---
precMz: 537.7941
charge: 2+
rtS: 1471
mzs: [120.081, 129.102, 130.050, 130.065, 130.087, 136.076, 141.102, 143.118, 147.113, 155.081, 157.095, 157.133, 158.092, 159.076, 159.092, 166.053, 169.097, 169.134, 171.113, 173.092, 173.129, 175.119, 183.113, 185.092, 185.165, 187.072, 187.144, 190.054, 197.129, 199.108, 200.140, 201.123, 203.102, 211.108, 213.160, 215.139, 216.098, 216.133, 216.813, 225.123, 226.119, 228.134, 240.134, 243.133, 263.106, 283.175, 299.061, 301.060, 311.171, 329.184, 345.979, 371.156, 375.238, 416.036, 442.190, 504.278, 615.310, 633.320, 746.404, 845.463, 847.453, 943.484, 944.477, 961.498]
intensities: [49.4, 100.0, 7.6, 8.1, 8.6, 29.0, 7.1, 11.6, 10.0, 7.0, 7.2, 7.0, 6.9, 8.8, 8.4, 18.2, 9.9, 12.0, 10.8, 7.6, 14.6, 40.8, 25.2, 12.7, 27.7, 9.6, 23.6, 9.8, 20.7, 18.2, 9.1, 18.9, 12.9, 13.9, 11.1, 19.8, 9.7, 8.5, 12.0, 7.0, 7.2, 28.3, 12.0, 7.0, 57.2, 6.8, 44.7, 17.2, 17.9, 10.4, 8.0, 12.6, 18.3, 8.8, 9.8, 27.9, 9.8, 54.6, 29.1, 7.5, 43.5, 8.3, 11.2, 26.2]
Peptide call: INTLEESLR [high]
Share of listed intensity explained: 31%; Source protein: HOOK multi-domain protein (AA0117_g2950, A0A177DVM5); Precursor neutral mass: 1073.574 Da
Fragment matches: y1-NH3+ at 158.09, y1+ at 175.12, a2+ at 200.14, b2-NH3+ at 211.11, b2+ at 228.13, b3-H2O+ at 311.17, b3+ at 329.18, y3+ at 375.24, y4+ at 504.28, y5-H2O+ at 615.31, y5+ at 633.32, y6+ at 746.40, y7+ at 847.45, y8-H2O+ at 943.48, y8-NH3+ at 944.48, y8+ at 961.50

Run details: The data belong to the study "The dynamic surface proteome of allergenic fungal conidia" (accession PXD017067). Sample conditions: organism: Alternaria alternata; material: resting conidia. Digestion of the proteins employed trypsin. MS instrument: Q Exactive.